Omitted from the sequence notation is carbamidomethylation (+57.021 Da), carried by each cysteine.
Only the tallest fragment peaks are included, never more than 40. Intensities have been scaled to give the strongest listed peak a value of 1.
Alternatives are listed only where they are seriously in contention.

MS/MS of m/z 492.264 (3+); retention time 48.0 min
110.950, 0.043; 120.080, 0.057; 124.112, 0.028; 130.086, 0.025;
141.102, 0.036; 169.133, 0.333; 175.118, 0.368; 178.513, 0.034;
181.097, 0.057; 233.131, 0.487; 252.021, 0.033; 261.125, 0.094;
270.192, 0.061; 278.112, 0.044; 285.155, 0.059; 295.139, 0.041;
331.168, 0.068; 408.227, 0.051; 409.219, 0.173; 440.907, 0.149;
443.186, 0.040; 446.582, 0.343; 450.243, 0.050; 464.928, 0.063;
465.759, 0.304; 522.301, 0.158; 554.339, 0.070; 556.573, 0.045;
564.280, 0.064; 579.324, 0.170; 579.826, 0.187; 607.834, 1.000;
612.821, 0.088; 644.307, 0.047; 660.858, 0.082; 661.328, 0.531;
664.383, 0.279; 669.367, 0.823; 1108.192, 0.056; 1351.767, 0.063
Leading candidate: M[+15.9949]LGNLLRPPYER (confidence 0.99)
Calculated monoisotopic mass: 1473.7762 Da; Explained intensity: 56%; Bonds covered: 8 of 11; Observed mass: 1473.770 Da
Identified fragments:
ion	m/z
y1	175.118
a2	233.131
b2	261.125
int(LR)	270.192
int(LGN)	285.155
y5²⁺	331.168
y6²⁺	409.219
y7²⁺	465.759
y8²⁺	522.301
y4	564.280
y9²⁺	579.324
y9²⁺ 13C	579.826
y10²⁺	607.834
y5-NH3	644.307
y5	661.328

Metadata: Source species: Homo sapiens. Proteolytic enzyme: trypsin. Precursors were fragmented using HCD.